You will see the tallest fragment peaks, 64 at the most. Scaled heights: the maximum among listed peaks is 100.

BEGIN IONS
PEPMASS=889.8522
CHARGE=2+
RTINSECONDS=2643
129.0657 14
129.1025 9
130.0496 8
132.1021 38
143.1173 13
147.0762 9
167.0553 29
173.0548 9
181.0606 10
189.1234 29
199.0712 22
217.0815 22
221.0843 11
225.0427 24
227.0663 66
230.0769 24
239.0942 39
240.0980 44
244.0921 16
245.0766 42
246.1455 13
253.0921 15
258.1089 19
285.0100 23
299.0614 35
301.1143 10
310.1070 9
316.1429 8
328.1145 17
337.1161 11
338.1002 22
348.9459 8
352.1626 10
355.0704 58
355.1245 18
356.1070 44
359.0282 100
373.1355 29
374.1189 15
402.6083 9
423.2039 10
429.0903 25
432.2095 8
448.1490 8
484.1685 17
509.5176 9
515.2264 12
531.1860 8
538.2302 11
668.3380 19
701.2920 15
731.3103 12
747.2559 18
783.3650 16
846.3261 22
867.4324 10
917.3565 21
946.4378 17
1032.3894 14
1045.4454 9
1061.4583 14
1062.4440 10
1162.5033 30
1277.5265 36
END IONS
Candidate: EDEQDTDYDHVADGGL, probability 0.99
Mods: none
Calculated mass: 1777.6915 Da
Precursor mass error: -0.9 ppm
Intensity explained: 42%
Backbone bonds with an ion: 12 of 15
From protein: Protein tyrosine phosphatase receptor type C-associated protein (PTPRCAP, Q14761)
Residues: 108-123
Protein's organism: Homo sapiens
Interpreted peaks:
132.1021,y1
189.1234,y2
217.0815,a2
227.0663,b2-H2O
230.0769,internal-DGG
244.0921,internal-ADG
245.0766,b2
246.1455,y3
301.1143,internal-ADGG
352.1626,internal-DHV
355.1245,internal-DEQ-H2O
356.1070,b3-H2O
373.1355,internal-DEQ
374.1189,b3
432.2095,y5
484.1685,b4-H2O
515.2264,internal-YDHV
531.1860,internal-DYDH
668.3380,y7
783.3650,y8
946.4378,y9
1061.4583,y10
1162.5033,y11
1277.5265,y12

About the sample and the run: Sample origin: Homo sapiens. Recorded for this sample: material: EBV-transformed B cell line, HLA-DQ peptidome. Which protease was used? None; the peptides were measured undigested. These are HCD spectra acquired on Q Exactive.